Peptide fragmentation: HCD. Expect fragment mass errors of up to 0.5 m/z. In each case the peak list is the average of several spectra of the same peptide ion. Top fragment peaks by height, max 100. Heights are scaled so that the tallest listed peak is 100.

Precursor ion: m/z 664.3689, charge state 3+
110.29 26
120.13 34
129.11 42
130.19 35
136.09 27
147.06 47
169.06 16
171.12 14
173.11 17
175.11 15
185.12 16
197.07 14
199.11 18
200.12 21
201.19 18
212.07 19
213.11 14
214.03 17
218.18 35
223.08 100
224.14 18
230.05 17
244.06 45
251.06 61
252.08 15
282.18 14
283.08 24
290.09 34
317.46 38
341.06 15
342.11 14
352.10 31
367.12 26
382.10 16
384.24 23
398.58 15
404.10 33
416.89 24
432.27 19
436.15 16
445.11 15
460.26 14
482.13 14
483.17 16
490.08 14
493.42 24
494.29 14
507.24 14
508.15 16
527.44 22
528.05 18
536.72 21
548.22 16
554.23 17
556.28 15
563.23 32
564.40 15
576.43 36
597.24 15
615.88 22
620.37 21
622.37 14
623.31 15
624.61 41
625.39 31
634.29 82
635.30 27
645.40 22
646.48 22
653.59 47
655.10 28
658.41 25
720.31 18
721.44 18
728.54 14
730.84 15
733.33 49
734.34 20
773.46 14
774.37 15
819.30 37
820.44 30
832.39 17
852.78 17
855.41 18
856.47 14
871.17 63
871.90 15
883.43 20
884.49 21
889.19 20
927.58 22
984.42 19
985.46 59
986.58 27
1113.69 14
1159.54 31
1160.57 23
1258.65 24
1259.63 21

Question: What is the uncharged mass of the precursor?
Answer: The expression (m/z − 1.00728) × 3 evaluates to 1990.085 Da.

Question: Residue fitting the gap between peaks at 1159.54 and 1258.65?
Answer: Here the gap is 99.11, a match for valine (V) with its residue mass of 99.07.

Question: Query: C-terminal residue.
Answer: It is lysine (K).

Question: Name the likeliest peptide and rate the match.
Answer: HITPNAVVSSPDKNVTIAK, very strong, 99%

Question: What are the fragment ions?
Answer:
- 223.08: a2+
- 634.29: b6+
- 871.17: y17++
- 251.06: b2+
- 985.46: y9+
- 733.33: b7+
- 147.06: y1+
- 129.11: y1-H2O+
- 317.46: b6++
- 218.18: y2+
- 563.23: b5+
- 352.10: b3+
- 1159.54: y11+
- 635.30: b6+ iso1
- 986.58: y9+ iso1
- 367.12: b7++
- 658.41: precursor-H2O+++
- 493.42: y9++
- 416.89: b8++
- 1258.65: y12+
- 1160.57: y11+ iso1
- 927.58: y18++
- 645.40: y6+
- 536.72: y10++
- 1259.63: y12+ iso1
- 200.12: y2-H2O+
- 734.34: b7+ iso1
- 432.27: y4+
- 832.39: b8+
- 564.40: b5+ iso1
- 730.84: b14++
- 773.46: y7+
- 460.26: b9++
- 282.18: b5++

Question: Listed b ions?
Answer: b2, b3, b5, b6, b7, b8, b9 and b14.

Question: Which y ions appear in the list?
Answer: y1, y2, y4, y6, y7, y9, y10, y11, y12, y17 and y18.